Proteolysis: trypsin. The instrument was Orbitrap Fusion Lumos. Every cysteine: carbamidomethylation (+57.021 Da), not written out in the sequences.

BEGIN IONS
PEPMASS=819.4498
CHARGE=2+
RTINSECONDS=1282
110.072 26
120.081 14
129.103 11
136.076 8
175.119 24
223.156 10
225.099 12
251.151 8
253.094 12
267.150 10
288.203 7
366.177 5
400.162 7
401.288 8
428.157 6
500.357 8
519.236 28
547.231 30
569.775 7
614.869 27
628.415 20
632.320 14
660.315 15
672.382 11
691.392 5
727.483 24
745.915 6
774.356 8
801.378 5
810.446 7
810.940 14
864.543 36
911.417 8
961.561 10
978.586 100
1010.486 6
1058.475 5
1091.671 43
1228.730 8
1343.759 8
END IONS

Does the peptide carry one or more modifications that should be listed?
The answer is no.

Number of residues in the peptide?
Number of residues: 13.

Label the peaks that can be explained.
175.12 [y1+ +R]; 288.20 [y2+ +L]; 401.29 [y3+ +I]; 500.36 [y4+ +V]; 628.42 [y5+ +Q]; 727.48 [y6+ +V]; 864.54 [y7+ +H]; 978.59 [y8+ +N]; 1091.67 [y9+ +I]; 1228.73 [y10+ +H]; 614.87 [y10++]; 1343.76 [y11+ +D]; 672.38 [y11++]; 745.92 [y12++ +F]; 547.23 [b4+]; 660.32 [b5+ +I]; 774.36 [b6+ +N]; 911.42 [b7+ +H]; 1010.49 [b8+ +V]; 569.78 [b9++ +Q]; 961.56 [y8-NH3+]; 267.15 [a2+]; 519.24 [a4+]; 632.32 [a5+]; 810.45 [prec-H2O++]; 810.94 [prec-NH3++]; 223.16 [int(HI-CO)]; 225.10 [int(DH-CO)]; 251.15 [int(HI)]; 253.09 [int(DH)]; 366.18 [int(DHI)]; 400.16 [int(FDH)]; 110.07 [immonium H]; 120.08 [immonium F]

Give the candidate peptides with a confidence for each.
FFDHINHVQVILR (99%)

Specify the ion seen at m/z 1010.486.
For m/z 1010.486, the assignment is b8+: the first 8 residues (FFDHINHV), charge 1+.